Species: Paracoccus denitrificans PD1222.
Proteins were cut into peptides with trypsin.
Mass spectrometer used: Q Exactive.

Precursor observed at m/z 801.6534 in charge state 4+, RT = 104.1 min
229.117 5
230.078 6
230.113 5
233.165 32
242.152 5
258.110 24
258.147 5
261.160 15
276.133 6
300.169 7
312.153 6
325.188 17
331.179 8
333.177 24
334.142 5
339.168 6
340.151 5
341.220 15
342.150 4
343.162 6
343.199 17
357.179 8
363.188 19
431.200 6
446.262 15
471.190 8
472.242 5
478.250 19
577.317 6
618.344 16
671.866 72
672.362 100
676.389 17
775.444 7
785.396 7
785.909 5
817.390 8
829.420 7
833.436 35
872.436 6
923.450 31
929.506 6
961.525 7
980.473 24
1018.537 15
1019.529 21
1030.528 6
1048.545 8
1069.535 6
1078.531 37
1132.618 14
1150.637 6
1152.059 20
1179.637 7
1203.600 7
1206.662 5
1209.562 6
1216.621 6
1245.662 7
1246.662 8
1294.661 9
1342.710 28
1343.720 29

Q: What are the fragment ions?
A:
| m/z | ion |
|---|---|
| 333.177 | y3+ |
| 446.262 | y4+ |
| 618.344 | y6+ |
| 833.436 | y8+ |
| 961.525 | y9+ |
| 1179.637 | y11+ |
| 1294.661 | y12+ |
| 785.396 | y14++ |
| 872.436 | y16++ |
| 980.473 | y18++ |
| 1078.531 | y20++ |
| 1152.059 | y21++ |
| 343.199 | b3+ |
| 472.242 | b4+ |
| 1048.545 | b9+ |
| 258.147 | y2-H2O+ |
| 1069.535 | y20-H2O++ |
| 325.188 | b3-H2O+ |
| 1030.528 | b9-H2O+ |
| 242.152 | ALG internal |
| 312.153 | PVD internal |
| 331.179 | MAK internal |
| 334.142 | DAF internal |
| 339.168 | QEV-H2O internal |
| 357.179 | QEV internal |
| 478.250 | MAKF internal |

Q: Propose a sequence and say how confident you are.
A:
1. TLQEVMAKFPVDTSSFQDAFKSQTALGEK - secure, 99%

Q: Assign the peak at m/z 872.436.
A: Ion: y16++. m/z: 872.436. Corresponds to the last 16 residues (SSFQDAFKSQTALGEK), charge 2+.

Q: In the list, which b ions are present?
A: b3, b4 and b9.

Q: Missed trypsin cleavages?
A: 2, on the C-terminal side of K8 and K21.

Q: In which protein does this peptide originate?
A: Phasin (Pden_0959, A1B0M6), residues 10 to 38.